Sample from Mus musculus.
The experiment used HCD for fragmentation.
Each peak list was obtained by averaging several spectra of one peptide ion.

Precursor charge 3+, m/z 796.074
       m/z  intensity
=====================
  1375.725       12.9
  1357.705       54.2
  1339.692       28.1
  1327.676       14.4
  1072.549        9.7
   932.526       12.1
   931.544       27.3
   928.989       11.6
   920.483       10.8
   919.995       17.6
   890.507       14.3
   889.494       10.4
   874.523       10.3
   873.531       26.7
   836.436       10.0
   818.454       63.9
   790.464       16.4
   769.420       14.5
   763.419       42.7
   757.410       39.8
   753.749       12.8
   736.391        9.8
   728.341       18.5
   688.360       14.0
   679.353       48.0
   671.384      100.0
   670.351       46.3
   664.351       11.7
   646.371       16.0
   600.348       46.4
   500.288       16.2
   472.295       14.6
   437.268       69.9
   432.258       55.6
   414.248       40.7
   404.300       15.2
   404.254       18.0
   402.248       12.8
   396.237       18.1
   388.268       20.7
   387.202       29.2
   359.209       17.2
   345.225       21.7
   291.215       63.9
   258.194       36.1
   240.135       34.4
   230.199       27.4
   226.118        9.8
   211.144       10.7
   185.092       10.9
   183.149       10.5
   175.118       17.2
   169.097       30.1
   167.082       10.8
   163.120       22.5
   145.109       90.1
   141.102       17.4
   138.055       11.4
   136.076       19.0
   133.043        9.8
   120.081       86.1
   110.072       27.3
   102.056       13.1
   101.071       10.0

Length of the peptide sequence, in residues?
19 amino acid residues.

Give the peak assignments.
y1 +K[iTRAQ4plex] at 291.215; y2 +L at 404.300; y6 at 873.531; y6^2+ at 437.268; y11^2+ at 728.341; b1 +[iTRAQ4plex]-L at 258.194; b2 +S at 345.225; b3 +S at 432.258; b5 +PA at 600.348; b6 +A at 671.384; b7 +F at 818.454; b8 +L at 931.544; y11-98 at 1357.705; y11-98^2+ at 679.353; y16-98^2+ at 928.989; b3-18 at 414.248; a1 at 230.199; a7 at 790.464; precursor-98^3+ at 763.419; internal PA-28 at 141.102; internal SP-18 at 167.082; internal PA at 169.097; internal LP-28 at 183.149; internal SP at 185.092; internal LP at 211.144; internal PAA at 240.135; internal PAAF at 387.202; internal PAAFL at 500.288; imm(E) at 102.056; imm(F) at 120.081; imm(C(cam)) at 133.043; whole tag at 145.109; y6 M+1 at 874.523

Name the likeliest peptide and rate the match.
1. [iTRAQ4plex]-LSSPAAFLPAC[Carbamidomethyl]SS[Phospho]PSRELK[iTRAQ4plex] (high, 85%)
2. [iTRAQ4plex]-LSSPAAFLPAC[Carbamidomethyl]S[Phospho]SPSRELK[iTRAQ4plex] (very low, 15%)

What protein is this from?
C2 domain-containing protein 5 (C2cd5, Q7TPS5), residues 248 to 266.